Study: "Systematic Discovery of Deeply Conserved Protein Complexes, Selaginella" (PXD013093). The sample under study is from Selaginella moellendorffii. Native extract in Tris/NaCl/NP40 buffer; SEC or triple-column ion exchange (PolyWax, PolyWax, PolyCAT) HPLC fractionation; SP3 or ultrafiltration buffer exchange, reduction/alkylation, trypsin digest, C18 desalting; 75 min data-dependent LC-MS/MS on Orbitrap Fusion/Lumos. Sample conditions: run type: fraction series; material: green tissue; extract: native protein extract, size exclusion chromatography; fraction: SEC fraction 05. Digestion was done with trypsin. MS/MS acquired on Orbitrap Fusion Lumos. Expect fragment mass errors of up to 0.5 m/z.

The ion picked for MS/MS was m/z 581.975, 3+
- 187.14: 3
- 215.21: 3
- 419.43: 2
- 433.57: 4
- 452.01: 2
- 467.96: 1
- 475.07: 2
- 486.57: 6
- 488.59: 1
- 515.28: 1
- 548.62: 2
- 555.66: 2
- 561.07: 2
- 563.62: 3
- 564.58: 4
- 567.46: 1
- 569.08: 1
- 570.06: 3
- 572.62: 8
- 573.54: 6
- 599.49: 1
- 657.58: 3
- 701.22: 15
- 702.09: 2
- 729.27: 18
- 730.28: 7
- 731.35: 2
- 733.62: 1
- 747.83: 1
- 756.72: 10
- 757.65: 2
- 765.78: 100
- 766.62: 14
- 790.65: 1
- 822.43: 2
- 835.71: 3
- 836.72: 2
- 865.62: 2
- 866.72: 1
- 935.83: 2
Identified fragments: y(9)++ (555.66), y(11)++ (657.58), y(12)++ (701.22), y(13)++ (765.78), b(2) (215.21), a(2) (187.14), y(13)-H2O++ or y(13)-NH3++ (756.72)
Matches: {"TLESGFHIM[Oxidation]IPLVDR": "95%"}
Mods: oxidation on M9
Chemical formula: C78H126N20O23S
Explained intensity: 55%
Bond coverage: 4 of 14
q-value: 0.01
Observed mass: 1742.903 Da
Order not fixed by the main ion series: T1-L2, G5-F6, H7-R15